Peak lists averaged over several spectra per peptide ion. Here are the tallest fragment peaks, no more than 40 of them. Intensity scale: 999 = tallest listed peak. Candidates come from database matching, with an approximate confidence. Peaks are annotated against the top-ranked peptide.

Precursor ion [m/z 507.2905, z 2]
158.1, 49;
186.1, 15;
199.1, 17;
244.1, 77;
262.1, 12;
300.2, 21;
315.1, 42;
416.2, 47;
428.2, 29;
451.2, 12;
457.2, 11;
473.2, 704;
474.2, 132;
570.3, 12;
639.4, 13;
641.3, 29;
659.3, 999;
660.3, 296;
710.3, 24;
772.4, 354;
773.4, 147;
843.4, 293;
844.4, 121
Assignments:
y4: 416.2
y5: 473.2
y7: 659.3
y8: 772.4
y9: 843.4
y1-NH3: 158.1
y5 iso1: 474.2
y7 iso1: 660.3
y8 iso1: 773.4
y9 iso1: 844.4
Proposed peptides:
  GLALADGALGR | 0.99
Theoretical neutral mass: 1012.5665 Da | Intensity explained: 91%

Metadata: Species: Zea mays. Fragment ions were generated by HCD. The fragment scans are low resolution (about ±0.5 m/z).